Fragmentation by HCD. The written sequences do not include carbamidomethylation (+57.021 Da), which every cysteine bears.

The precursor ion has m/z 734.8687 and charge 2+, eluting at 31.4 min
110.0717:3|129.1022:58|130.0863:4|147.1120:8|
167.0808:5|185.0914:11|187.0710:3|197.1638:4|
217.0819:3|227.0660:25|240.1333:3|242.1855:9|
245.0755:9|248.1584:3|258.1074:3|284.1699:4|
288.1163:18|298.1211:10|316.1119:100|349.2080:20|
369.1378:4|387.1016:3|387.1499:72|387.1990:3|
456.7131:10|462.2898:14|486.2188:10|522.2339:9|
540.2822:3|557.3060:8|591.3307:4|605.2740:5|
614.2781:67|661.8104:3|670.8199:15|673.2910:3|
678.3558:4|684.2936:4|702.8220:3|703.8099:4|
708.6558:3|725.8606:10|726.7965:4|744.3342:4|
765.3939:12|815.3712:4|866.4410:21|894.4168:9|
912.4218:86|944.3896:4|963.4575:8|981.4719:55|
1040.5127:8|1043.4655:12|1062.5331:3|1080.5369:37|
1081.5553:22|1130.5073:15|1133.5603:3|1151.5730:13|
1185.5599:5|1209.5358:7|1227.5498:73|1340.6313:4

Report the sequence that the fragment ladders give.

Given a precursor m/z of 734.8687 and a charge of 2+, the neutral mass equals 1467.723 Da.

y-ion series, C-terminus onward, starting at 19.018 (water plus a proton):
y1 147.1120: +128.0942 = K
y2 284.1699: +137.0579 = H
y ion 673.2910: +389.1211 = an unresolved gap
y ion 744.3342: +71.0432 = A
y ion 815.3712: +71.0370 = A
y ion 912.4218: +97.0506 = P
y ion 1043.4655: +131.0437 = M
y ion 1130.5073: +87.0418 = S
y ion 1227.5498: +97.0425 = P
y ion 1340.6313: +113.0815 = L/I
Whole peptide (MH+) minus the last y ion: 128.10 = K

b series, reading in from the N-terminus, initial value a proton (1.007):
b2 242.1855: +241.1782 = tentatively K + L/I, order unknown
b ion 557.3060: +315.1205 = tentatively E + W, order unknown
b ion 1185.5599: +628.2539 = an unresolved gap
Gap between the last b ion and the whole peptide (MH+, less water): 265.16 = tentatively H + K, order unknown

Result: KLPSMPAA[389.1211 Da]HK, incomplete where a mass is shown. Read L as L or I.

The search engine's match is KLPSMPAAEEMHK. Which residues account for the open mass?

- EEM: calculated 389.126, observed 389.1211
The whole peptide comes to 1467.721 Da, against 1467.723 measured.

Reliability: 0.99
Explained peaks: 110.0717 = H immonium | 129.1022 = y1-H2O | 130.0863 = y1-NH3 | 147.1120 = y1 | 240.1333 = int(PAA) | 242.1855 = b2 | 284.1699 = y2 | 456.7131 = y8²⁺ | 522.2339 = y9²⁺ | 540.2822 = b5-NH3 | 557.3060 = b5 | 605.2740 = y11-H2O²⁺ | 614.2781 = y11²⁺ | 661.8104 = b12²⁺ | 670.8199 = y12²⁺ | 673.2910 = y5 | 725.8606 = prec-H2O²⁺ | 744.3342 = y6 | 815.3712 = y7 | 894.4168 = y8-H2O | 912.4218 = y8 | 1043.4655 = y9 | 1130.5073 = y10 | 1185.5599 = b11 | 1209.5358 = y11-H2O | 1227.5498 = y11 | 1340.6313 = y12